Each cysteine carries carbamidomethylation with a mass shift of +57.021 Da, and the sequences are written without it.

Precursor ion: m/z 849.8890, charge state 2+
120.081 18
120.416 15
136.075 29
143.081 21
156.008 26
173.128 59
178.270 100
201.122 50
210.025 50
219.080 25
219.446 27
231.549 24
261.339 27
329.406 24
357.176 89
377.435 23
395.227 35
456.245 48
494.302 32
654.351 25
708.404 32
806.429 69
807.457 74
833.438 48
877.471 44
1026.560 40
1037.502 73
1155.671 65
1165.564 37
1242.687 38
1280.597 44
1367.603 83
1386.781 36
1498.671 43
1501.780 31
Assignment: SIMSDQCAGQWFLR 0.99
PTMs: only the fixed ones; Bonds covered: 7 of 13; Source protein: Non-lysosomal glucosylceramidase (Gba2, Q69ZF3); Location: 739-752; Organism: Mus musculus; Neutral mass: 1697.763 Da; Residues the ladder does not order: S1-I2, G9-R14
Annotated peaks:
* 1367.60 = y11+
* 1037.50 = y8+
* 806.43 = y6+
* 173.13 = a2+
* 201.12 = b2+
* 877.47 = y7+
* 1280.60 = y10+
* 1498.67 = y12+
* 1165.56 = y9+
* 120.08 = imm F

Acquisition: The sample was prepared from Mus musculus. Sample details: material: liver; time: adult; extract: 80S ribosome (monosome) proteins. Enzyme used for proteolysis: trypsin. Peptides were fragmented with HCD and the spectra were recorded on Orbitrap Fusion Lumos.